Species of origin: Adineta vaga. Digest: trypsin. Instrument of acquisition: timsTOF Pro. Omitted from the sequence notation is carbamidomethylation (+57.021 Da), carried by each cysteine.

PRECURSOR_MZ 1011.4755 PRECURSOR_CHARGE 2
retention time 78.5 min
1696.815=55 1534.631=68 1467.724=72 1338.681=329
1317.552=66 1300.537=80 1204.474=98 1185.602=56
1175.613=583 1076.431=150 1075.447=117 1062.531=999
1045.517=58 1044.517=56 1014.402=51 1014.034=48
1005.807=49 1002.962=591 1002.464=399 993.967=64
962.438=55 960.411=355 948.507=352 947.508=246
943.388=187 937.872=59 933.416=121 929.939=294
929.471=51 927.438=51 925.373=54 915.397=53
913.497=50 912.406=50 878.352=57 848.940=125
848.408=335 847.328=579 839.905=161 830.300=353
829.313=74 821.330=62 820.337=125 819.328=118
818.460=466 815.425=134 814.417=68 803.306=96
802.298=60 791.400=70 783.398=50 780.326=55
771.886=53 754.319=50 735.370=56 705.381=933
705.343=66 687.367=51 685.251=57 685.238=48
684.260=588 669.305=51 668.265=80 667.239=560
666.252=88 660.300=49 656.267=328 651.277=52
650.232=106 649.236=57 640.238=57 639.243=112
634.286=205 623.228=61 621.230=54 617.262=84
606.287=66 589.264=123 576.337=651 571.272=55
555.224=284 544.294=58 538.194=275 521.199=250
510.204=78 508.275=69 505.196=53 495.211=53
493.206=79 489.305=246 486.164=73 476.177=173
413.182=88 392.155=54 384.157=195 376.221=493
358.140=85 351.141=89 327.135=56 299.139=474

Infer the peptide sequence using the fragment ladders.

In neutral form, the 2+ precursor at m/z 1011.4755 has a mass of 2020.936 Da.

Beginning at water plus a proton (19.018), read the y ions from the C-terminus:
y 376.221: +357.203 = residues not identified by this step
y 489.305: +113.084 = L/I
y 576.337: +87.032 = S
y 705.381: +129.044 = E
y 818.460: +113.079 = L/I
y 947.508: +129.048 = E
y 1062.531: +115.023 = D
y 1175.613: +113.082 = L/I
y 1338.681: +163.068 = Y
y 1467.724: +129.043 = E
From the final y ion to the whole peptide (MH+): 554.22 = residues not identified by this step

The b-ion series, read from the N-terminus, with a start of 1.007 (one proton):
b2 327.135: +326.128 = perhaps Y + Y
b3 384.157: +57.022 = G
b5 555.224: +171.067 = a gap (could be G + N, in either order)
b6 684.260: +129.036 = E
b7 847.328: +163.068 = Y
b8 960.411: +113.083 = L/I
b9 1075.447: +115.036 = D
b10 1204.474: +129.027 = E
b11 1317.552: +113.078 = L/I

Putting the steps together: <gap 326.128>G<gap 171.067>EYLDELESL<gap 357.203>. This is not a full sequence. Leu and Ile weigh the same, so both are written L.

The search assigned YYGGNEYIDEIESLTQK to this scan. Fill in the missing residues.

Gap 326.128 -> YY (326.127)
Gap 171.067 -> GN (171.064)
Gap 357.203 -> TQK (357.201)
The peptide's calculated mass is 2020.927 Da.

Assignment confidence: secure, 99%
Peak annotations: 299.139 a2+, 327.135 b2+, 376.221 y3+, 384.157 b3+, 392.155 int. YGGN, 489.305 y4+, 538.194 b5-NH3+, 555.224 b5+, 576.337 y5+, 656.267 a6+, 666.252 b6-H2O+, 667.239 b6-NH3+, 684.260 b6+, 687.367 y6-H2O+, 705.381 y6+, 791.400 y13++, 818.460 y7+, 819.328 a7+, 820.337 a7+ isotope, 829.313 b7-H2O+, 830.300 b7-NH3+, 839.905 y15-NH3++, 847.328 b7+, 848.408 y15++, 929.939 y16++, 943.388 b8-NH3+, 947.508 y8+, 960.411 b8+, 1002.464 prec-H2O++, 1002.962 prec-NH3++, 1044.517 y9-H2O+, 1045.517 y9-NH3+, 1062.531 y9+, 1075.447 b9+, 1175.613 y10+, 1204.474 b10+, 1300.537 b11-NH3+, 1317.552 b11+, 1338.681 y11+, 1467.724 y12+